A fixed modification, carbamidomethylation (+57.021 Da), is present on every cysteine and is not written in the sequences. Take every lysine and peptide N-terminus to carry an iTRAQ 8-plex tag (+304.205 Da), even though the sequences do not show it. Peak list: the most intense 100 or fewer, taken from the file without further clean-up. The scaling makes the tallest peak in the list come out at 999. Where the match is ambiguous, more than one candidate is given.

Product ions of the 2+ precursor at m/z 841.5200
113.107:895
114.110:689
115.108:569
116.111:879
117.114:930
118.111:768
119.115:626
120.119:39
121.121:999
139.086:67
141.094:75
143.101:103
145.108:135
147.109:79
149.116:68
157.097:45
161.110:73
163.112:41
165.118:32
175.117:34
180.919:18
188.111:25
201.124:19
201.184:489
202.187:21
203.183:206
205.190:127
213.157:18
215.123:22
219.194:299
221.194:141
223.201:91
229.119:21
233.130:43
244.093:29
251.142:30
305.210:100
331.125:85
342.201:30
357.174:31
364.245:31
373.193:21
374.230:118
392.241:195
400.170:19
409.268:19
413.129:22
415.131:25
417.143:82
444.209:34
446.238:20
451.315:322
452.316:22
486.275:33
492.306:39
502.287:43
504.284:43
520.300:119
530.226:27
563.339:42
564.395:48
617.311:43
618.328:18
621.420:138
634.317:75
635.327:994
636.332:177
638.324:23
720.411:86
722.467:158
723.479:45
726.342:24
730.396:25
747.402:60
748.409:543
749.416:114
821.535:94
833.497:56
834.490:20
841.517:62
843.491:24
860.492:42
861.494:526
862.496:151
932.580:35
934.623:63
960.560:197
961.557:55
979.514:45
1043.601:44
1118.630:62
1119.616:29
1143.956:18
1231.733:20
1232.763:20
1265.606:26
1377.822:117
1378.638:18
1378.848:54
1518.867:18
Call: SQDILVTGIK - very high
Modifications: only the fixed ones | Elemental formula: C61[13C]14H132N18[15N]2O22 | Calculated mass: 1681.0235 Da | Explained intensity: 75% | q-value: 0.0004 | Organism: Phaeodactylum tricornutum | Neutral mass: 1681.025 Da
Ions assigned:
- reporter ion, 113.107
- reporter ion, 114.110
- reporter ion, 115.108
- reporter ion, 116.111
- reporter ion, 117.114
- reporter ion, 118.111
- reporter ion, 119.115
- reporter ion, 120.119
- reporter ion, 121.121
- internal-VT, 201.124
- internal-LV, 213.157
- internal-DI, 229.119
- internal-QD, 244.093
- whole tag, 305.210
- internal-DIL, 342.201
- internal-QDI, 357.174
- a1, 364.245
- b1, 392.241
- y1, 451.315
- y1 M+1, 452.316
- a2, 492.306
- b2-H2O, 502.287
- b2, 520.300
- y2, 564.395
- b3-H2O, 617.311
- y3, 621.420
- b3, 635.327
- b3 M+1, 636.332
- a4, 720.411
- y4, 722.467
- b4-H2O, 730.396
- b4, 748.409
- b4 M+1, 749.416
- y5, 821.535
- a5, 833.497
- precursor²⁺, 841.517
- b5, 861.494
- b5 M+1, 862.496
- y6, 934.623
- b6, 960.560
- b6 M+1, 961.557
- b7-H2O, 1043.601
- b8, 1118.630

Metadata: The sample was prepared from Phaeodactylum tricornutum. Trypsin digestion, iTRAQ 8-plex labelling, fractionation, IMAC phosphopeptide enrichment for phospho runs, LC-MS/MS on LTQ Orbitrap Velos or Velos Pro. Proteolysis: trypsin. Which instrument? LTQ Orbitrap Velos.